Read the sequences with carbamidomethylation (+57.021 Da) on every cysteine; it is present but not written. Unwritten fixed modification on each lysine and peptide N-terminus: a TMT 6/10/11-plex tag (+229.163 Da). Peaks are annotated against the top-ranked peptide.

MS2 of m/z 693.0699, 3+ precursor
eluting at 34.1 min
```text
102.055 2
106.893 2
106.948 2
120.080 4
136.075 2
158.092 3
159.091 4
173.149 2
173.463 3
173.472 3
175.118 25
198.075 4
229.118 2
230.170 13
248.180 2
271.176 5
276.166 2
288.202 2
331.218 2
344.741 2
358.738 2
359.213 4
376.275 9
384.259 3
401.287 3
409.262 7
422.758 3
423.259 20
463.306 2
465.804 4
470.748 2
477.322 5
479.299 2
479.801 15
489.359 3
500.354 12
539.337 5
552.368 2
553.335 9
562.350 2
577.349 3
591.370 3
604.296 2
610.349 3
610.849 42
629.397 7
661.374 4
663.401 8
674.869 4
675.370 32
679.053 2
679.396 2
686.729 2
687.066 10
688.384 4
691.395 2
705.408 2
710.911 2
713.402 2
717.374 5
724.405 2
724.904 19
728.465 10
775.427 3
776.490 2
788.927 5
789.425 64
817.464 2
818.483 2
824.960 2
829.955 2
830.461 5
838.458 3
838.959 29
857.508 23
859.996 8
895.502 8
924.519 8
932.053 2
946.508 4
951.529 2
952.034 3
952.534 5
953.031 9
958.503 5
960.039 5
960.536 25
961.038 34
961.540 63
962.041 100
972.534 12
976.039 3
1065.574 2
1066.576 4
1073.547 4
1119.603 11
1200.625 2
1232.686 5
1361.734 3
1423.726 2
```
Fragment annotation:
175.12  y1
288.20  y2
401.29  y3
500.35  y4
629.40  y5
728.47  y6
857.51  y7
972.53  y8
1119.60  y9
1232.69  y10
1361.73  y11
860.00  y12++
359.21  b1
358.74  b2++
423.26  b3++
479.80  b4++
553.34  b5++
610.85  b6++
675.37  b7++
724.90  b8++
789.43  b9++
838.96  b10++
895.50  b11++
952.03  b12++
158.09  y1-NH3
271.18  y2-NH3
384.26  y3-NH3
829.96  b10-H2O++
331.22  a1
687.07  p-H2O+++
229.12  internal EV
102.06  immonium E
120.08  immonium F
230.17  tag ion
952.53  b12++ isotope
953.03  b12++ 2nd isotope
Call: EKELFDEVEVLLR, 0.99
Modified residues: only the fixed ones; Theoretical neutral mass: 2076.1873 Da; Error: +0.3 ppm; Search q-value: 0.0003; Protein's organism: Chaetomium thermophilum; Order not fixed by the main ion series: none
Probably co-isolated: GPDTITSGLEVIWTK (3+, m/z 692.40): y1 376.28, y2 477.32, y3 663.40, b5 713.40, y4 776.49, b8 958.50, b10 1200.63

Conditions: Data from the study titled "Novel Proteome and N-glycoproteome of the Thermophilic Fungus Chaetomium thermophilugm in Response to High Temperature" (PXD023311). Sample organism: Thermochaetoides thermophila. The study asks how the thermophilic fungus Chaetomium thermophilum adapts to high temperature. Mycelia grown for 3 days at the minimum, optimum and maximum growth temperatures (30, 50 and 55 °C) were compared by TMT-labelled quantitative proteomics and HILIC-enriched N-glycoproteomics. The sample: strain: CGMCC 3.17990; material: mycelium; medium: CCM medium; time: 3 days growth; temperature: 30, 50 and 55 °C mixed in one TMT set; fraction: 12. Cleaved with trypsin. Acquired on Q Exactive Plus with HCD.